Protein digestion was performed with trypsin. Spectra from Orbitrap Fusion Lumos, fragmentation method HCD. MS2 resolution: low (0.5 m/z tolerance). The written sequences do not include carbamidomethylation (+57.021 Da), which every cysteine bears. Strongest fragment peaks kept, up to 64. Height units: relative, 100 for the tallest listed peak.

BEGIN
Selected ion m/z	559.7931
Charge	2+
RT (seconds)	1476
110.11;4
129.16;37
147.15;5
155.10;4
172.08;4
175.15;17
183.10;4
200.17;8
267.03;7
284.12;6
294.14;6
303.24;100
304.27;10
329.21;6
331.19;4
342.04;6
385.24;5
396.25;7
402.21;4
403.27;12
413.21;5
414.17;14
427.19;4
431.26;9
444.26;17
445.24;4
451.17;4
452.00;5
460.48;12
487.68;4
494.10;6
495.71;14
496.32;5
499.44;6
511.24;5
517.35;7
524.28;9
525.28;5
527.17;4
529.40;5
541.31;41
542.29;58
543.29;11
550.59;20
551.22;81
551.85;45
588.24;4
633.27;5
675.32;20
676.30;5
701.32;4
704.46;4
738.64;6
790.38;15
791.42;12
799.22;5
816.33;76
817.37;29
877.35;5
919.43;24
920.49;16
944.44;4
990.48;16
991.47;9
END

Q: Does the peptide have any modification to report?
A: The answer is no.

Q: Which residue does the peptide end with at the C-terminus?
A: Arginine, R.

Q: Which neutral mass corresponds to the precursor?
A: 1117.572 Da, from (m/z − 1.00728) × 2.

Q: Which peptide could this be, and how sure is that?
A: KAEDSAVDKR
ID confidence: secure
Could also be: none in contention

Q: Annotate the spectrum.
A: 175.15: y1 | 303.24: y2 | 517.35: y4 | 588.24: y5 | 675.32: y6 | 790.38: y7 | 919.43: y8 | 460.48: y8^2 | 990.48: y9 | 495.71: y9^2 | 200.17: b2 | 329.21: b3 | 444.26: b4 | 701.32: b7 | 816.33: b8 | 944.44: b9 | 183.10: b2-NH3 | 427.19: b4-NH3 | 172.08: a2 | 551.22: parent-H2O^2 | 445.24: b4 M+1 | 676.30: y6 M+1 | 817.37: b8 M+1 | 920.49: y8 M+1 | 991.47: y9 M+1